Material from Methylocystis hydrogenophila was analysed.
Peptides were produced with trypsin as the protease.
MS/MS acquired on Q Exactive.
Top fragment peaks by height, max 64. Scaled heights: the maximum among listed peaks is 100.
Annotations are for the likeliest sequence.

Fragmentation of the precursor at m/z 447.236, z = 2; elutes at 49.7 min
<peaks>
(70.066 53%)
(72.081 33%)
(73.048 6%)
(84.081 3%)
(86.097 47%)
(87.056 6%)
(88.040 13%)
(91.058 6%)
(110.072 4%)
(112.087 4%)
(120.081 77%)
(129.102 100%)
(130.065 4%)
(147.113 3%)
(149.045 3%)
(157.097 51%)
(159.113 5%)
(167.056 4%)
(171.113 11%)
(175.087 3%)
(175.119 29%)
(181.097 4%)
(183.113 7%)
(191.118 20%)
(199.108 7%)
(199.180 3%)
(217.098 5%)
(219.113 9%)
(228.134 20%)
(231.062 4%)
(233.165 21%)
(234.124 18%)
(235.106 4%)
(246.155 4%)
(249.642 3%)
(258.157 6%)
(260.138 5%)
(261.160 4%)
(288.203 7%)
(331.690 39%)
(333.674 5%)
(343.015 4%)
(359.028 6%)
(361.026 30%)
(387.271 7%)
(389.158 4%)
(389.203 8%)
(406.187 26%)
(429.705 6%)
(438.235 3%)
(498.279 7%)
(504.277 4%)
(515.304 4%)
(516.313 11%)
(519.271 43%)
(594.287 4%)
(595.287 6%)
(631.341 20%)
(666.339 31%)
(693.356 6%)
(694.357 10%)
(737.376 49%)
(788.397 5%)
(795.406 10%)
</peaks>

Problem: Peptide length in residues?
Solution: The peptide is 8 residues long.

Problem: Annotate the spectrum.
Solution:
72.08 immonium V
86.10 immonium L/I
112.09 immonium R-NH3
120.08 immonium F
129.10 a2+
157.10 b2+
171.11 int. VA
175.12 y1+
191.12 int. AF-CO
219.11 int. AF
228.13 b3+
233.17 int. FI-CO
246.16 y2+
260.14 y4++
261.16 int. FI
333.67 y5++
389.16 y3-NH3+
406.19 y3+
438.24 precursor-H2O++
519.27 y4+
666.34 y5+
737.38 y6+

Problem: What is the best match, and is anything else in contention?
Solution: GVAFIC(+57.02)AR
Match confidence: near certain

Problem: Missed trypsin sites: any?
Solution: Zero missed sites.

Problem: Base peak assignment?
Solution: Ion: a2+. m/z: 129.102. Corresponds to the first 2 residues (GV), charge 1+, minus CO.

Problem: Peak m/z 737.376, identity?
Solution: The ion at m/z 737.376 is y6+, corresponding to the last 6 residues (AFICAR), charge 1+.